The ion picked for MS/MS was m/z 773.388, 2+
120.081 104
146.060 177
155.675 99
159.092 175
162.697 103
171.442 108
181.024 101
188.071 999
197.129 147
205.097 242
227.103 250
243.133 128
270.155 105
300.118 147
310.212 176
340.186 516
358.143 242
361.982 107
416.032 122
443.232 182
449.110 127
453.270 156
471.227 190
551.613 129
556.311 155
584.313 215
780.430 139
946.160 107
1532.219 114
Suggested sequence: MPELIPVLSETMW
Confidence: fairly high
Mods: none
Theoretical neutral mass: 1544.7619 Da
Matched intensity: 40%
Cleavages seen: 5 of 12
Observed mass: 1544.761 Da
Specificity: one end was not made by the enzyme
Annotated peaks: imm. W at 159.09 | y1 at 205.10 | internal IPV at 310.21 | internal PEL at 340.19 | b3 at 358.14 | a4 at 443.23 | internal PELI at 453.27 | b4 at 471.23 | b5 at 584.31 | b7 at 780.43

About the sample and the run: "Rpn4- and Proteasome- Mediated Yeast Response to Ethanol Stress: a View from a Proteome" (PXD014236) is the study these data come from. This sample is of Saccharomyces cerevisiae origin. Baker's yeast strains (wild type, RPN4 deletion, and reduced-proteasome PRE1 promoter mutant) were exposed briefly to ethanol. The proteomes were compared to see how the ubiquitin-proteasome system and Rpn4 shape the ethanol stress response. The sample: medium: YPD. Digestion protease: trypsin. MS/MS acquired on Q Exactive HF.